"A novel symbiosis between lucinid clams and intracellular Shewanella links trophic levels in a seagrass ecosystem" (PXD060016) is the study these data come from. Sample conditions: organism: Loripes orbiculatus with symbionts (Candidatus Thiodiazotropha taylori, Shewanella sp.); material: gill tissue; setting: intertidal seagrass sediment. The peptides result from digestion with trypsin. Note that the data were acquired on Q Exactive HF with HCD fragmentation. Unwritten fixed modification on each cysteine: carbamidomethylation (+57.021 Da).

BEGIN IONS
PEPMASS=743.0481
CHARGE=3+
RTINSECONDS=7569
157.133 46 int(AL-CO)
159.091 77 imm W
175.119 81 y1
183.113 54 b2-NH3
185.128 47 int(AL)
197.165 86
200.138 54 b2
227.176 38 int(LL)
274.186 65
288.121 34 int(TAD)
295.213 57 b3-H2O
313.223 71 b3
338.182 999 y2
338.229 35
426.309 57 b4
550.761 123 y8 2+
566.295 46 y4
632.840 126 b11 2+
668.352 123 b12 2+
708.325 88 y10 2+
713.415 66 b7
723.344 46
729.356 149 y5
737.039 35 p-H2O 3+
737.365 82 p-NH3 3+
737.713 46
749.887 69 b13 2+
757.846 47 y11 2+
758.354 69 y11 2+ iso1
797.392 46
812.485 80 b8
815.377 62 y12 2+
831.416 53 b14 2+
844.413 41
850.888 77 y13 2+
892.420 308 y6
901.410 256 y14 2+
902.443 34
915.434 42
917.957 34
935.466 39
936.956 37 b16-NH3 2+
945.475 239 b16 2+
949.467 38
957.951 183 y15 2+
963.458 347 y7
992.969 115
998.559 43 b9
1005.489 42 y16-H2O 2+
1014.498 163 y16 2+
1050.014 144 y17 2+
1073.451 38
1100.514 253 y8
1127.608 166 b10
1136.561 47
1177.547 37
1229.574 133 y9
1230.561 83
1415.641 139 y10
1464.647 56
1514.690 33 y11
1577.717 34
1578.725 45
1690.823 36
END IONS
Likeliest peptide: KALLTADVWEHAYYIDYR
Conf.: secure
Formula: C105H151N25O29 | Monoisotopic mass: 2226.1110 Da | Mass error: +5.2 ppm | Bond coverage: 16 of 17 | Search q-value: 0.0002